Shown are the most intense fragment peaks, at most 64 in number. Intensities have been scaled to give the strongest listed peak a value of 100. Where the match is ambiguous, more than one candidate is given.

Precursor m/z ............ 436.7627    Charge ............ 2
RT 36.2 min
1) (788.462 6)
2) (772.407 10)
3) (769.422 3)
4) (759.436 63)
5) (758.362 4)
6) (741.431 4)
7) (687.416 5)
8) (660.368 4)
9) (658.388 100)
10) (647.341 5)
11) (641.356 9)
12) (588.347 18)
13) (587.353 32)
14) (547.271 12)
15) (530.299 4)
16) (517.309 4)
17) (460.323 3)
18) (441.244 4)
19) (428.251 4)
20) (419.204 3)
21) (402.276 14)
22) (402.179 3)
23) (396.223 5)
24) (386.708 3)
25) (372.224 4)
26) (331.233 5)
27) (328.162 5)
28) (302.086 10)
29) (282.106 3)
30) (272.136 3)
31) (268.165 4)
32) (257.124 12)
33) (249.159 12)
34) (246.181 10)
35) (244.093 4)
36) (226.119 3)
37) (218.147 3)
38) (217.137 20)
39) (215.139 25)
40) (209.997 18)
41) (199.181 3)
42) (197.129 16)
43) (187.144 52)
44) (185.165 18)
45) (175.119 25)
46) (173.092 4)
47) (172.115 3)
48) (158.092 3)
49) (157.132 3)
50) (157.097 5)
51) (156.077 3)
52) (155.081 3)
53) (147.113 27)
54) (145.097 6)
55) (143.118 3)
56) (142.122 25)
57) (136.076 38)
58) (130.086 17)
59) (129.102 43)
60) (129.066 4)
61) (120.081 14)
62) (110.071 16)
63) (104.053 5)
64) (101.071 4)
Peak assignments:
147.11,y1 +K
218.15,y2 +A
331.23,y3 +L
402.28,y4 +A
587.35,y6 +GQ
658.39,y7 +A
759.44,y8 +T
215.14,b2 +IT
129.10,y1-H2O
130.09,y1-NH3
641.36,y7-NH3
741.43,y8-H2O
197.13,b2-H2O
268.17,b3-H2O
187.14,a2
428.25,parent-NH3²⁺
129.07,int. AG
145.10,int. TA-CO
155.08,int. TA-H2O
173.09,int. TA
257.12,int. AGQ
328.16,int. AGQA
101.07,immonium Q
Putative IDs:
- ITAGQALAK | 0.80
- ITAGQAIAK | 0.20
The I/L forms fit the peaks equally well.

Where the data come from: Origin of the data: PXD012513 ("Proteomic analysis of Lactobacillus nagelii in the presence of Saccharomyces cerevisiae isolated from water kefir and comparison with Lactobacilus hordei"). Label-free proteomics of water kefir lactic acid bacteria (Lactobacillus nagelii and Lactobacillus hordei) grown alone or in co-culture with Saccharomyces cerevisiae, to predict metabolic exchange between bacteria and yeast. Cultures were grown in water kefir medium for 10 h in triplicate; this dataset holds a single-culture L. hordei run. Recorded for this sample: organism: Liquorilactobacillus hordei; strain: TMW 1.1822; material: whole culture cells; treatment: none (single culture); time: 10 hour; medium: water kefir medium. Digested with trypsin. Recorded with HCD fragmentation (instrument: Q Exactive HF).